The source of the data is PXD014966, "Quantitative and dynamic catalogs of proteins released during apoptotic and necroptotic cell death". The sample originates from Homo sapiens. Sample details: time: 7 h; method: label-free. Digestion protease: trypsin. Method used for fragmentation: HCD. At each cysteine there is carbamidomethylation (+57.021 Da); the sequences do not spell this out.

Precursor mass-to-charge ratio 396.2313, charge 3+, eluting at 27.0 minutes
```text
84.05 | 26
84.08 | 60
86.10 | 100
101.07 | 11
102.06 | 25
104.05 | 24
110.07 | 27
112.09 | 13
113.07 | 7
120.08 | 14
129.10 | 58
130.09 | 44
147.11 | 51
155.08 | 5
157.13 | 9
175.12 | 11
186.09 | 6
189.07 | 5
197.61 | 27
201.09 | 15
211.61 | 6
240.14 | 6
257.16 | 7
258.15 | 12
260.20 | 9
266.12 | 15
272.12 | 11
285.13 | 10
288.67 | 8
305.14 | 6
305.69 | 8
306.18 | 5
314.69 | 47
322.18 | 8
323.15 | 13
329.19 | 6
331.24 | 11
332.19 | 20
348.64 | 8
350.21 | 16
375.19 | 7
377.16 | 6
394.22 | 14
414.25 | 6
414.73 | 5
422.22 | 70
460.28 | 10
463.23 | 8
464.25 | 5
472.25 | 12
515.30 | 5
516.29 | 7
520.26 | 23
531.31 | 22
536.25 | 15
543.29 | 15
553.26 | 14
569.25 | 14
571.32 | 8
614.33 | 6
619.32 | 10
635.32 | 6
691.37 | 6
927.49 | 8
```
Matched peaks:
mz,ion
147.11,y1
260.20,y2
331.24,y3
460.28,y4
531.31,y5
414.25,b3
543.29,b4
927.49,b8
464.25,b8++
129.10,y1-H2O
130.09,y1-NH3
515.30,a4
84.05,E-H2O immonium
84.08,K-NH3 immonium
86.10,L/I immonium
102.06,E immonium
112.09,R-NH3 immonium
ID: RKEELAEALK
Confidence: very strong
PTMs: none
Elemental formula: C51H91N15O17
Calculated monoisotopic mass: 1185.6717 Da
Mass error: +0.3 ppm
Explained intensity: 44%
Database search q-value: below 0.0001
From protein: DNA replication licensing factor MCM4 (MCM4, P33991)
Observed mass: 1185.672 Da
Order not fixed by the main ion series: R1-E3